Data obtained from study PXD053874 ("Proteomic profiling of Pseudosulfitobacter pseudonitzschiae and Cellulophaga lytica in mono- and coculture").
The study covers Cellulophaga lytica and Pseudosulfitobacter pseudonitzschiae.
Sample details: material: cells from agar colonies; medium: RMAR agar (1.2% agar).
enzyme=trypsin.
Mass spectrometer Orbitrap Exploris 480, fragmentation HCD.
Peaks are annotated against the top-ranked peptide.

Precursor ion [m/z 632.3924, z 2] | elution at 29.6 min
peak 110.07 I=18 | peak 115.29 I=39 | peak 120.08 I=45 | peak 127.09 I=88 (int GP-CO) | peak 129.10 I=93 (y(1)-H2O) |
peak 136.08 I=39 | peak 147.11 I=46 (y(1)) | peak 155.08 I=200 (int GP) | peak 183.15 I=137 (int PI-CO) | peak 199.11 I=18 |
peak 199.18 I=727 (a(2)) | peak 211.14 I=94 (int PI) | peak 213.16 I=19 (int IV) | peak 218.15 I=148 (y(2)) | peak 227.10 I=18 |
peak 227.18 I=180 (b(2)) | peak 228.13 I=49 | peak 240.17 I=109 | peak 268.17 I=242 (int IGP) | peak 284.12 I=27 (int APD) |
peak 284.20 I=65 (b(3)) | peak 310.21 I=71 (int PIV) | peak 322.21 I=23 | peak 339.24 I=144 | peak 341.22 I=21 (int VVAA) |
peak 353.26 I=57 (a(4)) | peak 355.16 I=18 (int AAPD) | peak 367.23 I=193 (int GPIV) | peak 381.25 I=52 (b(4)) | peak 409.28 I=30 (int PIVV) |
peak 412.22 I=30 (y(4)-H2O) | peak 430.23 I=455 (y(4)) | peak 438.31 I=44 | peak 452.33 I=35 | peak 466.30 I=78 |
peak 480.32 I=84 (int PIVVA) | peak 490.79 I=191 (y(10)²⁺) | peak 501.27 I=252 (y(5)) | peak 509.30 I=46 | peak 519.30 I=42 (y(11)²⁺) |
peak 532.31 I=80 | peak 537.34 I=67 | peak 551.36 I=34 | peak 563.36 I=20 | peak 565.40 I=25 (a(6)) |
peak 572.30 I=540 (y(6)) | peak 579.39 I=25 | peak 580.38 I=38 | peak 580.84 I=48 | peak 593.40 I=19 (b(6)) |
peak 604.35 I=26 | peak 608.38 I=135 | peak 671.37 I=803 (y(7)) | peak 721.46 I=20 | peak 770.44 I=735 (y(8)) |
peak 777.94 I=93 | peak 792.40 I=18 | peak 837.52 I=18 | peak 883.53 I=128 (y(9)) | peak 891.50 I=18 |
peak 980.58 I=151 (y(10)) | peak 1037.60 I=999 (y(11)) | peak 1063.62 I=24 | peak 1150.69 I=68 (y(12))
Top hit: IIGPIVVAAPDAK
Probability correct: 0.90
Also possible: none
Molecular formula: C59H102N14O16; Error: +8.2 ppm; Bond coverage: 11 of 12; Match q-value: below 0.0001; Source protein: NAD-dependent epimerase/dehydratase (Celly_2089, F0RED5); Position in protein: 211-223; Protein's organism: Cellulophaga lytica; Residues whose order the peaks leave open: P10-D11